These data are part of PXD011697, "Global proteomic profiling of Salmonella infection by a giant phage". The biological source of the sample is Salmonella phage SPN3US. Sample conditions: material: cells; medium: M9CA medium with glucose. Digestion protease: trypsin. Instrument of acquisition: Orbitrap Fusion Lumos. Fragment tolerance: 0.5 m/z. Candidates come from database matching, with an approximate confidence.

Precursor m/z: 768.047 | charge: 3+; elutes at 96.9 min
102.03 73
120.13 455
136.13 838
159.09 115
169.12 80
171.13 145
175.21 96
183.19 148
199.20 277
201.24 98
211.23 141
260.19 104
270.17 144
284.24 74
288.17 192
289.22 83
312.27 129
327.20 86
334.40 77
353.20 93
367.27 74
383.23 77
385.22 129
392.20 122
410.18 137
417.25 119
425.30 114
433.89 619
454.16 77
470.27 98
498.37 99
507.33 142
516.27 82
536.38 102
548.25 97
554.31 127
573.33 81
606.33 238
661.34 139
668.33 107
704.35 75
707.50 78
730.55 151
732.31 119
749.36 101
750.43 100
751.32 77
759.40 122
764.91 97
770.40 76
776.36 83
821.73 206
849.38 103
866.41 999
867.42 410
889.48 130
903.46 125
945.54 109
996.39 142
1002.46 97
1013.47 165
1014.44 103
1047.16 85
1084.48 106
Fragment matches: 175.21 = y1+ +R | 289.22 = y2+ +N | 417.25 = y3+ +Q | 554.31 = y4+ +H | 668.33 = y5+ +N | 385.22 = y6++ +T | 866.41 = y7+ +P | 433.89 = y7++ | 1013.47 = y8+ +F | 507.33 = y8++ | 1084.48 = y9+ +A | 707.50 = y12++ +LSE | 764.91 = y13++ +D | 821.73 = y14++ +I | 548.25 = y14+++ | 211.23 = b2+ +LP | 312.27 = b3+ +T | 498.37 = b4+ +W | 661.34 = b5+ +Y | 889.48 = b7+ +ID | 1002.46 = b8+ +L | 849.38 = y7-NH3+ | 183.19 = a2+ | 284.24 = a3+ | 470.27 = a4+ | 536.38 = b9-H2O++ or y4-H2O+ | 996.39 = y16++ or y8-NH3+ | 120.13 = immonium F | 136.13 = immonium Y | 159.09 = immonium W | 867.42 = y7+ iso1 | 1014.44 = y8+ iso1
Rank 1: LPTWYIDLSEAFPTNHQNR (confident)
Formula: C105H152N28O31 | Monoisotopic mass: 2301.1178 Da | Bond coverage: 16 of 18 | Protein match: YomR (SPN3US_0168, G5DER1) | Position in protein: 1331-1349 | Taxon: Salmonella phage | Stretches of unproven order: L1-P2, S9-E10